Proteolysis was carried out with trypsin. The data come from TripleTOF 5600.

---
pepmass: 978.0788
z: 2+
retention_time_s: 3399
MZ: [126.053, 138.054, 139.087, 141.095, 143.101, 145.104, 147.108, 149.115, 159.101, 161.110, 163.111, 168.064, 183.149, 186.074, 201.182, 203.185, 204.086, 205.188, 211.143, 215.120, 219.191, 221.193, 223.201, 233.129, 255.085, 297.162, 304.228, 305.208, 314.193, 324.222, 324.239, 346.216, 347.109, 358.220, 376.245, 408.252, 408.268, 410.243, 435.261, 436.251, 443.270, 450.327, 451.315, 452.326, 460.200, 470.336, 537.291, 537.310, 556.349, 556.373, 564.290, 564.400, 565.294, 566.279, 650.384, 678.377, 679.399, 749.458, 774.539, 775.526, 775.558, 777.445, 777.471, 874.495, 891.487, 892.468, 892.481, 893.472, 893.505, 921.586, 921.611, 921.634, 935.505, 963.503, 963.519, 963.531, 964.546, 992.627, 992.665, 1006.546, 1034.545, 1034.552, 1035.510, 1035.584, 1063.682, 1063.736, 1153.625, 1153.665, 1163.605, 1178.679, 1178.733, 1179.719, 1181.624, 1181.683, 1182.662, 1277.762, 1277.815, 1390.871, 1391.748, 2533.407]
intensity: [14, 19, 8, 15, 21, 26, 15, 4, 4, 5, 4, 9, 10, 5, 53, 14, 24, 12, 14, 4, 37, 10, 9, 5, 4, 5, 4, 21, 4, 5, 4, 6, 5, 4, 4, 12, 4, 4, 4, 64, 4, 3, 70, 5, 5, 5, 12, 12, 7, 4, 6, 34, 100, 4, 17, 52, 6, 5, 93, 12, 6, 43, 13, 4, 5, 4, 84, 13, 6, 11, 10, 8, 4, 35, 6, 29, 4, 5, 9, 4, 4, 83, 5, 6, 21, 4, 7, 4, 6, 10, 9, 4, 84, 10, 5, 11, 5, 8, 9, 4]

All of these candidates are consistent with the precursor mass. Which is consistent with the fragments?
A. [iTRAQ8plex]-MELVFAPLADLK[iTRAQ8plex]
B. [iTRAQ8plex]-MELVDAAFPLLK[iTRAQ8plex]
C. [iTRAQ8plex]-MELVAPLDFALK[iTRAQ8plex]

Option: B; peptide: [iTRAQ8plex]-MELVDAAFPLLK[iTRAQ8plex].

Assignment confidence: 0.99
Fragment assignments: int PL-CO 183.149; int PL 211.143; a1 408.252; b1 436.251; y1 451.315; a2 537.310; y2 564.400; b2 565.294; a3 650.384; b3 678.377; y4 774.539; b4 777.445; b5 892.481; y5 921.611; b6 963.519; y6 992.627; a7 1006.546; b7 1034.552; y7 1063.682; a8 1153.625; b8-H2O 1163.605; b8 1181.624; y9 1277.762; y10 1390.871; b10 1391.748